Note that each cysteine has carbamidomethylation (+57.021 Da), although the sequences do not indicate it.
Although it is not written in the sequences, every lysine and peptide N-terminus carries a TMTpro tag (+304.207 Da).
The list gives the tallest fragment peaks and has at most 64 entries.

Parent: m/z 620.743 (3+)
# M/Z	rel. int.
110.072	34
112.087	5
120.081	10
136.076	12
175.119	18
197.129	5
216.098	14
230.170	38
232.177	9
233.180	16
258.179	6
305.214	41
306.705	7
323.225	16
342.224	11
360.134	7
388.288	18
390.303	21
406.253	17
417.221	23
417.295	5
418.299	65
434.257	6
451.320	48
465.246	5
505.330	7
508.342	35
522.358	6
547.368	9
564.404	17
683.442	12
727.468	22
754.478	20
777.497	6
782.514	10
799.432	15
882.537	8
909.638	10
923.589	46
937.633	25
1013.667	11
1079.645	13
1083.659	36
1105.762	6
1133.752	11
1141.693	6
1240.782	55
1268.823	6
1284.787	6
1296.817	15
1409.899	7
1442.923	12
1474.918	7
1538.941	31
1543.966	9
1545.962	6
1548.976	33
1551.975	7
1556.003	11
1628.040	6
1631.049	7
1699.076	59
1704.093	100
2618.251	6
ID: ISKPVYLK (prob. 99%)
Theoretical neutral mass: 1859.2066 Da
Cleavages seen: 6 of 7
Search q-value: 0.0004
Organism: Python bivittatus
Fragment ions: 418.299: b1, 451.320: y1, 923.589: y5, 305.214: intact tag, 937.633: b3, 727.468: y3, 390.303: a1, 564.404: y2, 1296.817: b6, 1442.923: y7, 136.076: imm Y, 1133.752: b5, 909.638: a3, 1409.899: b7, 505.330: b2, 1105.762: a5, 1268.823: a6

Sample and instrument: Organism: Python bivittatus. Conditions of this sample: material: heart ventricle tissue; mixed: pooled feeding timepoints (TMT multiplex). Peptides were generated by digestion with trypsin. Analysis was carried out on Q Exactive HF-X. Multiply charged fragments may be listed at their singly charged m/z, since the data were charge-deconvoluted.